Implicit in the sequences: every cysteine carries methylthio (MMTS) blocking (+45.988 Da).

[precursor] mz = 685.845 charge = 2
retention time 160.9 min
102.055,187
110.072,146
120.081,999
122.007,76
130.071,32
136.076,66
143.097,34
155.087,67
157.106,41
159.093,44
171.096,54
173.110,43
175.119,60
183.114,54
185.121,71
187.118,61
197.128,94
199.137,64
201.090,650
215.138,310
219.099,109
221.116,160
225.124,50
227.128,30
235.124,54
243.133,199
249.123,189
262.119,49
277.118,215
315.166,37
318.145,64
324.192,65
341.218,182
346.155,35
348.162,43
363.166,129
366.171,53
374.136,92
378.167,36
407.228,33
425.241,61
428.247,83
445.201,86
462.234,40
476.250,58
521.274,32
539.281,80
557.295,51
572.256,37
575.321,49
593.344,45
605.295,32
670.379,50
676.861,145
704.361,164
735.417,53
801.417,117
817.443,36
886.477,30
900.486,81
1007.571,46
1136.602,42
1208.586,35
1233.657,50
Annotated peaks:
- 219.099: y2 +EA
- 366.171: y3 +F
- 243.133: b2 +EI
- 557.295: b5 +VTN
- 704.361: b6 +F
- 817.443: b7 +L
- 201.090: y2-H2O
- 225.124: b2-H2O
- 324.192: b3-H2O
- 425.241: b4-H2O
- 539.281: b5-H2O
- 886.477: b8-H2O
- 102.055: a1
- 215.138: a2
- 249.123: int TF
- 262.119: int NF
- 277.118: int FE
- 315.166: int VTN
- 363.166: int TNF
- 378.167: int TFE
- 462.234: int VTNF
- 476.250: int TNFL
- 120.081: imm(F)
Top candidate: EIVTNFLSTFEA
Est. probability: 99%
Formula: C63H95N13O21
Monoisotopic mass: 1369.6765 Da
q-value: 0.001
Order not fixed by the main ion series: E1-I2, V3-N5, S8-T9, E11-A12

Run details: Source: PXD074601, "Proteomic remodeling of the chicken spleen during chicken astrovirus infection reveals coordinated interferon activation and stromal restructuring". Source species: Gallus gallus. The sample: strain: specific-pathogen-free White Leghorn; material: spleen; time: 4 days post-infection. Proteins were digested with trypsin. Note that the instrument was Q Exactive.